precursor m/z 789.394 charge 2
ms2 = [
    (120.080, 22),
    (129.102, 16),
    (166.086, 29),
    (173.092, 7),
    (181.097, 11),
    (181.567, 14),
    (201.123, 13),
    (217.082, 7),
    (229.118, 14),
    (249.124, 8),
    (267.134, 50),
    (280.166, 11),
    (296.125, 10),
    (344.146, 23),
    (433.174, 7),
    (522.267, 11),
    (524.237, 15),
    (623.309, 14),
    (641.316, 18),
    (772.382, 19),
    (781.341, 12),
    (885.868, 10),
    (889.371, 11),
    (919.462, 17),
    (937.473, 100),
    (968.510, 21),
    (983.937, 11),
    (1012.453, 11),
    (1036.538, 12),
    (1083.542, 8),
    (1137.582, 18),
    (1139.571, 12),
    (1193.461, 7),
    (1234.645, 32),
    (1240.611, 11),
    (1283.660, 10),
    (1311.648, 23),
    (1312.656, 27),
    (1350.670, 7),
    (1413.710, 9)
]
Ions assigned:
* 166.09 = y1+
* 267.13 = y2+
* 937.47 = y9+
* 1036.54 = y10+
* 1137.58 = y11+
* 1234.65 = y12+
* 229.12 = b2+
* 344.15 = b3+
* 641.32 = b6+
* 1139.57 = b11+
* 1240.61 = b12+
* 1311.65 = b13+
* 249.12 = y2-H2O+
* 919.46 = y9-H2O+
* 524.24 = b5-H2O+
* 623.31 = b6-H2O+
* 201.12 = a2+
* 1283.66 = a13+
* 173.09 = internal TA
* 120.08 = imm F
* 1312.66 = b13+ isotope
Peptide call: LDDPTVPRGSTTATF
ID confidence: confident
Calculated mass: 1576.7733 Da
Cleavages seen: 9 of 14
From protein: Glucose-6-phosphate 1-dehydrogenase (G6PD, P11413)
Residues: 323-337
Residues whose order the peaks leave open: L1-D2, P7-T11

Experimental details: The sample originates from Homo sapiens. Digest: chymotrypsin. How were the spectra acquired? On Orbitrap Eclipse, using HCD.